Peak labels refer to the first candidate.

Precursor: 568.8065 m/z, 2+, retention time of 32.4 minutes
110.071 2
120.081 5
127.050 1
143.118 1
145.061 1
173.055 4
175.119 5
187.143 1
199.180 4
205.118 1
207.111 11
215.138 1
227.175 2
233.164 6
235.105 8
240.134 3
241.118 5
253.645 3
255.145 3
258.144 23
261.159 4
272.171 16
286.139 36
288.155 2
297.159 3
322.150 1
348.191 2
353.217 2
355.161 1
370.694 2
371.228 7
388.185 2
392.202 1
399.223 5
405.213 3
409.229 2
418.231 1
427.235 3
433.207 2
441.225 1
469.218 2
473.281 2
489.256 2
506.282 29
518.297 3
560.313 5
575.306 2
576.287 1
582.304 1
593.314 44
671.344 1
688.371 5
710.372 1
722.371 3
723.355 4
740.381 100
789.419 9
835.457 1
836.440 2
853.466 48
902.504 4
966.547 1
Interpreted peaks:
| m/z | ion |
|---|---|
| 175.12 | y1 |
| 473.28 | y4 |
| 560.31 | y5 |
| 688.37 | y6 |
| 789.42 | y7 |
| 902.50 | y8 |
| 235.11 | b2 |
| 348.19 | b3 |
| 671.34 | y6-NH3 |
| 207.11 | a2 |
| 120.08 | imm. F |
Proposed peptide: SFLTQSALNR
Match confidence: fairly confident
Monoisotopic mass: 1135.5986 Da; Error: -0.1 ppm; Intensity explained: 12%; Bonds covered: 6 of 9; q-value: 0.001; Order not fixed by the main ion series: S1-F2, A7-N9

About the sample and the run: Proteolytic enzyme: trypsin. MS/MS on Q Exactive, fragmentation by HCD.